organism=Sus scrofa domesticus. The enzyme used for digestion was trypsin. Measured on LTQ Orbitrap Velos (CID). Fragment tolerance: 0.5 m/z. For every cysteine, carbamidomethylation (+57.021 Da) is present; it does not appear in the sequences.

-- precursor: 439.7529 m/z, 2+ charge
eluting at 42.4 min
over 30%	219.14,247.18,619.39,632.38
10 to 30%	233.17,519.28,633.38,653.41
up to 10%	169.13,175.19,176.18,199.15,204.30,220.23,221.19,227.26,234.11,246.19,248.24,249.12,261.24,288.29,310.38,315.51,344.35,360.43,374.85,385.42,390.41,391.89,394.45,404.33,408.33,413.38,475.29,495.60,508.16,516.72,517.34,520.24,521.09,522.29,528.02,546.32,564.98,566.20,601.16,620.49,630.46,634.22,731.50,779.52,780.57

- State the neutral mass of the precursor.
  In daltons, 877.491, from (m/z − 1.00728) × 2.

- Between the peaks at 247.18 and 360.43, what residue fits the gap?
  The spacing of 113.25 matches leucine or isoleucine (L/I), whose residue mass is 113.08.

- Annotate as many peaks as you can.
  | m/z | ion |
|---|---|
| 404.33 | y4 |
| 519.28 | y5 |
| 632.38 | y6 |
| 779.52 | y7 |
| 390.41 | y7 2+ |
| 247.18 | b2 |
| 360.43 | b3 |
| 619.39 | b6 |
| 219.14 | a2 |
| 520.24 | y5 M+1 |
| 620.49 | b6 M+1 |
| 633.38 | y6 M+1 |
| 780.57 | y7 M+1 |

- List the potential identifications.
  VFLDSGIK (prob. 99%)

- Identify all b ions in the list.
  b2, b3 and b6.

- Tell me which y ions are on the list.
  y4, y5, y6 and y7.

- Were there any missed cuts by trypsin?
  It has none.